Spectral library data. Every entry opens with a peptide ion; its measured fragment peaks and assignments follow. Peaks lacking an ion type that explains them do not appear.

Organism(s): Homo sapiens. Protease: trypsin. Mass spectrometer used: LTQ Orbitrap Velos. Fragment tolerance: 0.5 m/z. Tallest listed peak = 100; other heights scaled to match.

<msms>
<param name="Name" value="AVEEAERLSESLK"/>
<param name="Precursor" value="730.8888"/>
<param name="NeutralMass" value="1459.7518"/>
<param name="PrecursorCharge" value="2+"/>
<mz_array>347.2 411.0 516.7 572.4 581.3 629.3 646.2 676.5 695.4 722.0 785.4 786.6 815.5 832.3 833.5 898.3 961.5 962.6 967.5 985.5 986.5 1032.6 1033.5 1114.4 1115.5 1144.5 1161.3 1162.2 1183.6 1201.2 1202.3 1290.5 1291.6 1296.5 1314.5 1315.5</mz_array>
<intensity_array>26.6 4.5 16.4 10.0 26.9 8.0 44.6 10.7 21.3 100.0 13.2 8.7 5.5 28.8 13.8 36.3 21.2 7.0 7.4 19.6 9.3 16.2 6.4 99.0 34.2 7.7 8.1 5.2 17.5 37.1 12.5 6.9 6.0 8.3 91.1 31.7</intensity_array>
<label>"y3" "b4-H2O" "y9 2+" "y10-H2O 2+" "y10 2+" "b6" "y11 2+" "y6" "y12 2+" "p-H2O 2+" "b7" "b7 iso1" "y7-NH3" "y7" "y7 iso1" "b8" "y8" "y8 iso1" "b9-H2O" "b9" "b9 iso1" "y9" "y9 iso1" "b10" "b10 iso1" "y10-NH3" "y10" "y10 iso1" "b11-H2O" "b11" "b11 iso1" "y11" "y11 iso1" "b12-H2O" "b12" "b12 iso1"</label>
</msms>
Confidence in the match: almost certain, 99%

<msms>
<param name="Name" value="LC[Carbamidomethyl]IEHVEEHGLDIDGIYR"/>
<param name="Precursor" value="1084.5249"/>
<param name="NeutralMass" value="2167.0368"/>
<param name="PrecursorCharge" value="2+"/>
<mz_array>508.3 509.3 606.1 653.2 654.3 736.5 737.4 752.3 826.8 851.3 881.4 948.2 1010.5 1021.5 1022.6 1147.3 1158.5 1269.6 1317.5 1318.4 1416.4 1432.6 1433.6 1515.5 1545.6 1652.6</mz_array>
<intensity_array>100.0 17.5 9.6 18.1 8.9 75.3 12.7 29.3 47.9 11.5 29.8 14.3 48.7 59.2 32.5 21.6 66.6 8.5 36.5 9.8 47.2 72.6 30.6 23.7 16.2 13.2</intensity_array>
<label>"y4" "y4 iso1" "y5-NH3" "b5" "b5 iso1" "y6" "y6 iso1" "b6" "y14 2+" "y7" "b7" "y16 2+" "b8" "y9" "y9 iso1" "b9" "y10" "y11-H2O" "b11" "b11 iso1" "y12" "b12" "b12 iso1" "y13" "b13" "y14"</label>
</msms>
Confidence in the match: highly likely, 90%

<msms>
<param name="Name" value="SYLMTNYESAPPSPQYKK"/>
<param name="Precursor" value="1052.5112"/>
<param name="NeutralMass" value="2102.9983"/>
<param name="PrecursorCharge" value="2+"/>
<mz_array>438.2 548.2 663.3 664.5 750.4 805.4 847.3 856.2 870.8 926.4 927.4 944.4 945.5 1015.4 1016.5 1089.4 1102.5 1103.6 1142.3 1231.4 1232.4 1376.5 1394.6 1491.7 1492.6 1508.6 1509.7</mz_array>
<intensity_array>1.7 2.1 9.4 4.4 2.5 8.2 7.5 4.1 10.6 9.5 12.1 100.0 29.3 17.1 2.4 2.0 10.6 6.0 10.6 9.1 3.9 2.3 6.3 2.3 2.6 5.0 2.1</intensity_array>
<label>"y3" "y4-H2O" "y5" "y5 iso1" "y6" "y14 2+" "y7" "b7-NH3" "y15 2+" "y8-H2O" "y8-NH3 or y16 2+" "y8" "y8 iso1" "y9" "y9 iso1" "b9" "y10" "y10 iso1" "b10-H2O" "y11" "y11 iso1" "y12-H2O" "y12" "y13-NH3" "y13-NH3 iso1" "y13" "y13 iso1"</label>
</msms>
Confidence in the match: almost certain, 99%

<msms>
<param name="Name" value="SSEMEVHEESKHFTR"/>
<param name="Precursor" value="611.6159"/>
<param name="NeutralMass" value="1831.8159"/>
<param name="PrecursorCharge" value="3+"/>
<mz_array>304.0 452.7 517.5 529.5 553.7 560.2 561.3 582.7 586.0 635.6 637.1 699.8 765.5 775.4 821.0 829.7 1033.5</mz_array>
<intensity_array>6.3 7.9 14.4 32.9 16.0 44.0 5.7 64.2 35.3 59.0 8.9 31.2 100.0 6.1 46.1 63.0 6.9</intensity_array>
<label>"b3" "y7 2+" "y8 2+" "b9 2+" "b14 3+ or y13 3+" "y4" "y4 iso1" "y14 3+" "y9 2+" "y10 2+" "b11 2+" "y11 2+" "y12 2+" "y6" "b14-H2O 2+ or y13-H2O 2+" "y13 2+ or b14 2+" "y8"</label>
</msms>
Confidence in the match: almost certain, 99%

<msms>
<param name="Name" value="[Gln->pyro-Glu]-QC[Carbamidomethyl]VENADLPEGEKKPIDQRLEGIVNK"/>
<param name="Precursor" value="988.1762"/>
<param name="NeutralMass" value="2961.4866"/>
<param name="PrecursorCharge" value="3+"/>
<mz_array>371.1 500.1 528.7 614.0 668.0 685.1 686.2 691.7 755.7 800.1 819.7 821.8 912.8 928.5 953.6 976.9 1017.0 1025.7 1039.6 1056.4 1057.5 1082.2 1139.5 1175.4 1232.4 1296.6 1302.3 1351.9 1381.7 1382.6 1581.5 1582.5 1906.6 1907.7</mz_array>
<intensity_array>5.7 6.3 22.7 5.7 3.2 36.0 7.1 12.6 8.6 15.7 11.5 10.1 22.7 8.3 37.2 9.7 9.3 45.0 9.1 31.4 13.2 100.0 12.5 16.8 13.9 4.1 10.1 24.2 10.9 5.3 6.1 4.3 15.6 7.9</intensity_array>
<label>"b3" "b4" "y9 2+" "b5" "b6-NH3" "b6" "b6 iso1" "y12 2+" "y13 2+" "b7" "y14 2+" "y22 3+" "y16 2+" "y8" "b17 2+" "y17 2+" "y18-NH3 2+ or y18-H2O 2+" "y18 2+" "y9-NH3" "y9" "y9 iso1" "y19 2+" "y20 2+" "y21 2+" "y22 2+" "y23 2+" "b23 2+" "b24 2+" "y12" "y12 iso1" "b14" "b14 iso1" "b17" "b17 iso1"</label>
</msms>
Confidence in the match: almost certain, 99%